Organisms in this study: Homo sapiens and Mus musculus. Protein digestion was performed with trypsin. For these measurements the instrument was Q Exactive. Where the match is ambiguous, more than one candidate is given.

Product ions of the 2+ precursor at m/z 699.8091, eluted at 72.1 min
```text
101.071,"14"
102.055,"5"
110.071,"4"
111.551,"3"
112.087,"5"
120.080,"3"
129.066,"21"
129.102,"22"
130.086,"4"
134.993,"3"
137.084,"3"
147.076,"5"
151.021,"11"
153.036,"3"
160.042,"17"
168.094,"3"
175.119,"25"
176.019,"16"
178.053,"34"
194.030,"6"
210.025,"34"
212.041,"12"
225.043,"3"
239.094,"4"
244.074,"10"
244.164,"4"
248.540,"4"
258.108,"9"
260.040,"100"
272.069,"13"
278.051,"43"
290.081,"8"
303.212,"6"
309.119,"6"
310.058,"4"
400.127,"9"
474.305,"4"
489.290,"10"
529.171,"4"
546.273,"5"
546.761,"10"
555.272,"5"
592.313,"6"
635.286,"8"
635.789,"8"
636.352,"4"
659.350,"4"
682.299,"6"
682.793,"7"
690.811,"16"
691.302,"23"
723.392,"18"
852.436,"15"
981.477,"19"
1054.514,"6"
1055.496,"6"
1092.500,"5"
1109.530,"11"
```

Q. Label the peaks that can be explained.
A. [(175.119, "y1"), (303.212, "y2"), (489.290, "y3"), (636.352, "y4"), (723.392, "y5"), (852.436, "y6"), (981.477, "y7"), (1109.530, "y8"), (555.272, "y8++"), (635.286, "y9++"), (290.081, "b2"), (1092.500, "y8-NH3"), (546.273, "y8-H2O++"), (546.761, "y8-NH3++"), (272.069, "b2-H2O"), (400.127, "b3-H2O"), (529.171, "b4-H2O"), (102.055, "a1"), (690.811, "p-H2O++"), (691.302, "p-NH3++"), (101.071, "Q immonium"), (112.087, "R-NH3 immonium"), (120.080, "F immonium"), (635.789, "y9++ M+1")]

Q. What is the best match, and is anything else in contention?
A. EC[Carbamidomethyl]QEESFWKR
Confidence: 0.99